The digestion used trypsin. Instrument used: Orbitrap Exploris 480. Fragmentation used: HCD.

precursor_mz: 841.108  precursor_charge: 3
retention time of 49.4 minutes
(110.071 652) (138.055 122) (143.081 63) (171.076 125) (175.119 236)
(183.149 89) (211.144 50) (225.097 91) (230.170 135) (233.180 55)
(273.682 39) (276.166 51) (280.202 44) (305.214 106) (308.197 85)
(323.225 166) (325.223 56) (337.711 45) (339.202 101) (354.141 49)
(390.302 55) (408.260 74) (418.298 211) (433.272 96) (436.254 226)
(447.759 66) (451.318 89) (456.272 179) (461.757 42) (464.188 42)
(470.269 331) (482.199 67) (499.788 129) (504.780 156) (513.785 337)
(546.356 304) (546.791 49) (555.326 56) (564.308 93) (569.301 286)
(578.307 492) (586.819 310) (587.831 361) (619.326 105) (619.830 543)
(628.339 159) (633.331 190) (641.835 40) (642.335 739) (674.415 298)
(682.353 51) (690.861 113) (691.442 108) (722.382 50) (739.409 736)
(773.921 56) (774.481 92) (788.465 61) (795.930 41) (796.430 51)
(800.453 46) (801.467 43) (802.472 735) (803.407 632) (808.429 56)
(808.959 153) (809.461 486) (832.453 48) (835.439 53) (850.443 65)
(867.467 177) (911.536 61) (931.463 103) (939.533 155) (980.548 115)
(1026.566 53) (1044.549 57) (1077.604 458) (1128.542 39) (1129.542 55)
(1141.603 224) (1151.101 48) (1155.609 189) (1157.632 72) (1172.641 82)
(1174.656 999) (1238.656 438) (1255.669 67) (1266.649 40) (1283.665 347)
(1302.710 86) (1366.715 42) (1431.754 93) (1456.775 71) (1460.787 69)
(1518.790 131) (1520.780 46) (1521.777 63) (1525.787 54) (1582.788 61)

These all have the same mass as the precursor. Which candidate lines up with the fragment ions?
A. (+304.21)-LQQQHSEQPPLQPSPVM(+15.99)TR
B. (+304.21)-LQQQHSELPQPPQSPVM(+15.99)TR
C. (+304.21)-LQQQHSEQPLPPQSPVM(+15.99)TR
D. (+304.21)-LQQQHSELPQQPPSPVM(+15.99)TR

A = (+304.21)-LQQQHSEQPPLQPSPVM(+15.99)TR. Series b and y, matched ions: 25 for A, 17 for B, 23 for C and 16 for D.

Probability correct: 0.99
Interpreted peaks: 110.07 [imm(H)], 175.12 [y1], 183.15 [internal PL-CO], 211.14 [internal PL], 225.10 [internal HS], 276.17 [y2], 305.21 [intact tag], 308.20 [internal PPL], 339.20 [internal PLQ], 354.14 [internal HSE], 390.30 [a1], 418.30 [b1], 436.25 [internal QPPL], 461.76 [b5-NH3++], 470.27 [b5++], 482.20 [internal QHSE], 504.78 [b6-H2O++], 513.79 [b6++], 546.36 [b2], 555.33 [y5-CH4SO], 569.30 [b7-H2O++], 578.31 [b7++], 587.83 [y11-CH4SO++], 619.33 [y5], 619.83 [y11++], 633.33 [b8-H2O++], 642.34 [b8++], 674.42 [b3], 682.35 [b9-NH3++], 690.86 [b9++], 739.41 [y7-CH4SO], 774.48 [a4], 795.93 [b11++], 796.43 [b11++ iso1], 802.47 [b4], 803.41 [y7], 835.44 [parent-NH3+++], 867.47 [y8-CH4SO], 911.54 [a5], 931.46 [y8], 939.53 [b5], 980.55 [y9-CH4SO], 1026.57 [b6], 1044.55 [y9], 1077.60 [y10-CH4SO], 1141.60 [y10], 1155.61 [b7], 1174.66 [y11-CH4SO], 1238.66 [y11], 1255.67 [a8], 1266.65 [b8-NH3], 1283.67 [b8], 1302.71 [y12-CH4SO], 1366.72 [y12], 1431.75 [y13-CH4SO], 1518.79 [y14-CH4SO], 1582.79 [y14]